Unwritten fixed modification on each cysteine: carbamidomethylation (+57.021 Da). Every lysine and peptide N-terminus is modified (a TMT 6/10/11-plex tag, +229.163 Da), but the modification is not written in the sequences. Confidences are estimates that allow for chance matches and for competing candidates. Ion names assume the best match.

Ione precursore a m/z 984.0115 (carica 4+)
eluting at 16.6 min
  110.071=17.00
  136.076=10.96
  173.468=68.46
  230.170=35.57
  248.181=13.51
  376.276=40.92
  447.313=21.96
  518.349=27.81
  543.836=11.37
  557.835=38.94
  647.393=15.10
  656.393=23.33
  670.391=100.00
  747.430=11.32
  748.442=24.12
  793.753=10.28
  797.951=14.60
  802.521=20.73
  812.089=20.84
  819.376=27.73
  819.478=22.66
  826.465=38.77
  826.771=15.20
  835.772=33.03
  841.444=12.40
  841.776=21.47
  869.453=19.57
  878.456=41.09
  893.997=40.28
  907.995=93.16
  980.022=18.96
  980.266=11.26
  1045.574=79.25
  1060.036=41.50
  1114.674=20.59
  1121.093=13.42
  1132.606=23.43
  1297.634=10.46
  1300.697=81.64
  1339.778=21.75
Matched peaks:
376.276	y1
447.313	y2
518.349	y3
647.393	y4
748.442	y5
819.478	y6
1045.574	y8
1132.606	y9
1300.697	y11
1060.036	y20++
1297.634	y25++
802.521	b4
1114.674	b8
557.835	b8++
1339.778	b10
670.391	b10++
747.430	b12++
797.951	b13++
826.465	b14++
907.995	b15++
812.089	b22+++
835.772	b23+++
878.456	b24+++
110.071	imm(H)
136.076	imm(Y)
230.170	cleaved tag
Possible identities:
- ASGKPAGSPQPGTGYPPGSSHGAQPASPEATEAAK (0.99)
Modifications: only the fixed ones; Formula: C162[13C]12H273N44[15N]3O56; Calculated monoisotopic mass: 3932.0273 Da; Precursor mass error: -2.6 ppm; Explained intensity: 75%; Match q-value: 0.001; Species: Chaetomium thermophilum

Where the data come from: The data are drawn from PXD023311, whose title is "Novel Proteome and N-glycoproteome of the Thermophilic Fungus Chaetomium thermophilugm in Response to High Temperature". This one is from Thermochaetoides thermophila. Sample details: strain: CGMCC 3.17990; material: mycelium; medium: CCM medium; time: 3 days growth; temperature: 30, 50 and 55 °C mixed in one TMT set; fraction: 2. The protease here was trypsin. How were the spectra acquired? On Q Exactive Plus, using HCD.